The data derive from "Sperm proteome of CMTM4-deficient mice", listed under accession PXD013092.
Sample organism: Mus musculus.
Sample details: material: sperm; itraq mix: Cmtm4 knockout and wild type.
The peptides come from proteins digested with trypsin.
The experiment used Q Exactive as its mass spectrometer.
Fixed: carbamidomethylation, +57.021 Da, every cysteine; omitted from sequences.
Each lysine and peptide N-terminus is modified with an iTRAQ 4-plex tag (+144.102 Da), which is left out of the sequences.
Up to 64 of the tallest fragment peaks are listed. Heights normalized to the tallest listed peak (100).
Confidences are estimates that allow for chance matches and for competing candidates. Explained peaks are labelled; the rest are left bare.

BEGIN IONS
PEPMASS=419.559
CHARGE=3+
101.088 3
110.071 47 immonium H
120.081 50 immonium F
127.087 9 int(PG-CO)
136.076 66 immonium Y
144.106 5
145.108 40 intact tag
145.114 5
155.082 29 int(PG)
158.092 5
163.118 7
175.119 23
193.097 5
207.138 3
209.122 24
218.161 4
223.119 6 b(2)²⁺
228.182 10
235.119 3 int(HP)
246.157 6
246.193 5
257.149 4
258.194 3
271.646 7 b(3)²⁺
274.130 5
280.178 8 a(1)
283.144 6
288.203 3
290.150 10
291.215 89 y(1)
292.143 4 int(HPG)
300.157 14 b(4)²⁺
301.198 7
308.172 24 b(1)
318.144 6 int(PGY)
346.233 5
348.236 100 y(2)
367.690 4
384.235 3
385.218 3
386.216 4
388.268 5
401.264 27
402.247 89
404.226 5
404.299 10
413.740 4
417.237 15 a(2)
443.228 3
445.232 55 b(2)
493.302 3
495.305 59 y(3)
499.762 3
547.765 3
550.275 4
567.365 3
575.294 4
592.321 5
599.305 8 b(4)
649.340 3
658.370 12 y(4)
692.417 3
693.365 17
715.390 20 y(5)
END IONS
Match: YHPGYFGK
Certainty: 99%
Runners-up: -
Modified residues: only the fixed ones | Elemental formula: C56[13C]6H85N13[15N]2O13 | Calculated mass: 1255.6593 Da | Intensity explained: 65% | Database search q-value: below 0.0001 | Species: Mus musculus | Observed mass: 1255.655 Da